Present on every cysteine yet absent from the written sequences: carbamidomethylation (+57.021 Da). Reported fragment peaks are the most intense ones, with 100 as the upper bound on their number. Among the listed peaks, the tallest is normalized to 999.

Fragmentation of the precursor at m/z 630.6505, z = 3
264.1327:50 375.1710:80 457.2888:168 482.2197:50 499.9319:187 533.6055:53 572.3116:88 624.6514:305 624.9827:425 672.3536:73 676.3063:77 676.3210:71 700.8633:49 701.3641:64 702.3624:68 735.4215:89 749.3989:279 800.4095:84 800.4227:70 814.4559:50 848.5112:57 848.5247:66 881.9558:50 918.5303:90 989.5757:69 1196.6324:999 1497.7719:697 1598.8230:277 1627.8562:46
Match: QYTPGFPGDLIEDGPKR, probability 0.99
Modified residues: none | Formula: C85H128N22O27 | Calculated monoisotopic mass: 1888.9319 Da | Mass error: -1.2 ppm | Intensity explained: 81% | Observed mass: 1888.930 Da
Identified fragments:
y4 457.2888
y5 572.3116
y6 701.3641
y11 1196.6324
y12 2+ 672.3536
y13 2+ 700.8633
y14 1497.7719
y14 2+ 749.3989
y14 3+ 499.9319
y15 1598.8230
b3-H2O 375.1710
b6-H2O 676.3063
a2 264.1327
p-H2O 3+ 624.6514
p-NH3 3+ 624.9827

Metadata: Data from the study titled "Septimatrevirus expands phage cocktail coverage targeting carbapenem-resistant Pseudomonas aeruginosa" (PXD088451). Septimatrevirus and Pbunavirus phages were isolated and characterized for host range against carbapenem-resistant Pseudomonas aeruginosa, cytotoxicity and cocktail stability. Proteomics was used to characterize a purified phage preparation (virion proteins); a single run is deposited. Digestion of the proteins employed trypsin. MS instrument: timsTOF HT.